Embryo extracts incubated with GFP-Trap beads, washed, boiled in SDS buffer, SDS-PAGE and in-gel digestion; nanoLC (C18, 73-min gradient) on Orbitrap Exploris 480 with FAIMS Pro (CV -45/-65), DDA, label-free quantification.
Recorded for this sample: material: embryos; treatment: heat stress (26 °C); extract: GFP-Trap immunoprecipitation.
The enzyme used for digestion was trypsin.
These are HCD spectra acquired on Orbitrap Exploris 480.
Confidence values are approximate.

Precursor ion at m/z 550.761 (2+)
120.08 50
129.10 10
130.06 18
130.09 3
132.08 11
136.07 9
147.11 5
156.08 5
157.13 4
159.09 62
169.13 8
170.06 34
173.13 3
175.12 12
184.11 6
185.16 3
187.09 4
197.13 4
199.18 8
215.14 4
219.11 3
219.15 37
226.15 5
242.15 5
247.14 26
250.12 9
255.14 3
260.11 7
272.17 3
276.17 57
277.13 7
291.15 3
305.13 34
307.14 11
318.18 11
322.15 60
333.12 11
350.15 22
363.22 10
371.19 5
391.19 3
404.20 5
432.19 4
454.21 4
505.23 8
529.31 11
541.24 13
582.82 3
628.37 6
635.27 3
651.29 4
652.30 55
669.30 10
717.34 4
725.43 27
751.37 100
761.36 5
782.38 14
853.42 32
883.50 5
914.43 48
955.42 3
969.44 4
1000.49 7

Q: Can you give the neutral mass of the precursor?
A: Neutral mass: 1099.507 Da; formula: (m/z − 1.00728) × 2.

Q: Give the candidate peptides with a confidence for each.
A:
1) WYVFNDTR	99%

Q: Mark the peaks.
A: 175.12 y1, 276.17 y2, 391.19 y3, 505.23 y4, 652.30 y5, 751.37 y6, 914.43 y7, 350.15 b2, 635.27 y5-NH3, 322.15 a2, 219.15 int. VF-CO, 247.14 int. VF, 120.08 imm F, 136.07 imm Y, 159.09 imm W

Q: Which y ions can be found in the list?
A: y1, y2, y3, y4, y5, y6 and y7.

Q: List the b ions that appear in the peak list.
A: b2.